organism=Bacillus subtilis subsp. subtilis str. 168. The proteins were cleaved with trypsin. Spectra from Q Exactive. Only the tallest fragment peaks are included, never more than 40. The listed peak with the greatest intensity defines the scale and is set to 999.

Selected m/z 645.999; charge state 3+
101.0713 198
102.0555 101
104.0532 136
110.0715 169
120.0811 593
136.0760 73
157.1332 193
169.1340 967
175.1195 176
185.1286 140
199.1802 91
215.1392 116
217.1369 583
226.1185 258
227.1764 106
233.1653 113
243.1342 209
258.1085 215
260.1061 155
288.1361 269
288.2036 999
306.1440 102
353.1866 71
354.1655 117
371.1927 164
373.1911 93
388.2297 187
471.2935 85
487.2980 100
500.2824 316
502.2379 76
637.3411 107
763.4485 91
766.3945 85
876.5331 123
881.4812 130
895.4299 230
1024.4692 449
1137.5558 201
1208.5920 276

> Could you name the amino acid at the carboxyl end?
Arginine (R)

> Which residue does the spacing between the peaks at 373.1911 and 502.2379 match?
gap=129.0468; residue=glutamate (E); residue mass=129.0426

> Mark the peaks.
175.1195 → y1
288.2036 → y2
500.2824 → y4
637.3411 → y5
895.4299 → y7
1024.4692 → y8
1137.5558 → y9
1208.5920 → y10
373.1911 → b3
502.2379 → b4
217.1369 → a2
157.1332 → internal-IA-CO
185.1286 → internal-IA
199.1802 → internal-LI-CO
215.1392 → internal-EL-CO
227.1764 → internal-LI
243.1342 → internal-EL
258.1085 → internal-QE
260.1061 → internal-MQ
371.1927 → internal-QEL
101.0713 → Imm-Q
102.0555 → Imm-E
104.0532 → Imm-M
110.0715 → Imm-H

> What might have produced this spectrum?
#1 LMQELIAIEEEHPDLR (prob. 99%)

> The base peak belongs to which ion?
Peak m/z 288.2036 -> y2: the last 2 residues (LR), charge 1+.

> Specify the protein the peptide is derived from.
DNA ligase (ligA, O31498), residues 40 to 55.

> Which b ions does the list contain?
b3 and b4.

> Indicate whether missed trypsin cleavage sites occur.
None.